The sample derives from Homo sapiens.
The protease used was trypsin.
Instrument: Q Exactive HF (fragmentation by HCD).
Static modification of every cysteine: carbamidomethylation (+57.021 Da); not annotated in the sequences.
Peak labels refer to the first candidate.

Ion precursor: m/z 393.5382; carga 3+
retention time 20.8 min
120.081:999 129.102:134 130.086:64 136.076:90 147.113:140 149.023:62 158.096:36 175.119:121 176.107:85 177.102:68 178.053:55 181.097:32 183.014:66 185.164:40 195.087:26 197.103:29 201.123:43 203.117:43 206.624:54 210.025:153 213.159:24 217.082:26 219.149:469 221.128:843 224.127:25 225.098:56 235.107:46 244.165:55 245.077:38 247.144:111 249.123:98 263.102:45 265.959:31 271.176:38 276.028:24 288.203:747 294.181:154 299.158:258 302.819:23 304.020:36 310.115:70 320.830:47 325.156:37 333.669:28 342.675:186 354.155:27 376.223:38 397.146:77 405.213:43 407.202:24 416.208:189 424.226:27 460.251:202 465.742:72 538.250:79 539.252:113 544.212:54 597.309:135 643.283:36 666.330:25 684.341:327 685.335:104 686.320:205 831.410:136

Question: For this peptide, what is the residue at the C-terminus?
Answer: Arginine, symbol R.

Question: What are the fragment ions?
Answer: 120.081 immonium F; 175.119 y1; 195.087 int(HG); 197.103 int(SH-CO); 219.149 int(FV-CO); 221.128 a2; 225.098 int(SH); 235.107 int(FS); 247.144 int(FV); 249.123 b2; 271.176 y2-NH3; 288.203 y2; 299.158 y5²⁺; 310.115 int(HGD); 333.669 y6-H2O²⁺; 342.675 y6²⁺; 397.146 int(SHGD); 407.202 y7-H2O²⁺; 416.208 y7²⁺; 460.251 y4; 465.742 y8²⁺; 597.309 y5; 666.330 y6-H2O; 684.341 y6; 831.410 y7

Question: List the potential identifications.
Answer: TFVFSHGDLR
Match probability: 99%